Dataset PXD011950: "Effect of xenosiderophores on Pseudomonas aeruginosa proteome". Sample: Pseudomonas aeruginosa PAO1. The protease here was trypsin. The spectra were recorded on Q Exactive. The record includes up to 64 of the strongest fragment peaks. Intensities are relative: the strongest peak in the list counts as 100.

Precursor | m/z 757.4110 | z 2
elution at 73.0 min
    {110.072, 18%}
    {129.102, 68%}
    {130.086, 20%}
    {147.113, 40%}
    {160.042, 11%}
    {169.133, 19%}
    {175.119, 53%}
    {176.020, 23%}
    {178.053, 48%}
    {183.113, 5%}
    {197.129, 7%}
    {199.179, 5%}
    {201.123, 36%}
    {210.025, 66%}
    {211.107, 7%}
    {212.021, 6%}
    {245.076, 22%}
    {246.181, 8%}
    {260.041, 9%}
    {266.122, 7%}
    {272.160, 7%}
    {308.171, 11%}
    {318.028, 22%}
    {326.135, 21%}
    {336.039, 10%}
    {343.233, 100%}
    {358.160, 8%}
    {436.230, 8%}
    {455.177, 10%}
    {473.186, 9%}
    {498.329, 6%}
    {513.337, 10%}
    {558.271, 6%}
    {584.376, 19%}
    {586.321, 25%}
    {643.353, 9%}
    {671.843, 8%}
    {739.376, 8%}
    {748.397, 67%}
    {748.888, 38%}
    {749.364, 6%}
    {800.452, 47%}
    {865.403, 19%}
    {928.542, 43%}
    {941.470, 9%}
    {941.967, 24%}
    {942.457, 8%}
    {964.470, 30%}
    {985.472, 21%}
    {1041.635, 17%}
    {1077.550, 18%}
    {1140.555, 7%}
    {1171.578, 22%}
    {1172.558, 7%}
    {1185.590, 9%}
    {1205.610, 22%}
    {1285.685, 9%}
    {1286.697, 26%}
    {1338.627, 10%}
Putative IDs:
1. EVDELKSEAGLPVK - confident, 99%
Modified residues: none; Error: +2.6 ppm; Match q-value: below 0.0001; Organism: Pseudomonas aeruginosa
Interpreted peaks: y(3) 343.233 | y(1)-H2O 129.102 | prec-H2O++ 748.397 | y(8) 800.452 | y(9) 928.542 | y(1) 147.113 | prec-NH3++ 748.888 | a(2) 201.123 | b(11) 1171.578 | internal DE 245.076 | b(3)-H2O 326.135 | y(1)-NH3 130.086 | y(6) 584.376 | internal PV-CO 169.133 | y(10) 1041.635 | y(5) 513.337 | b(4)-H2O 455.177 | b(4) 473.186 | y(12)++ 643.353 | y(12) 1285.685 | y(2) 246.181 | internal DEL 358.160 | internal PV 197.129 | b(2)-H2O 211.107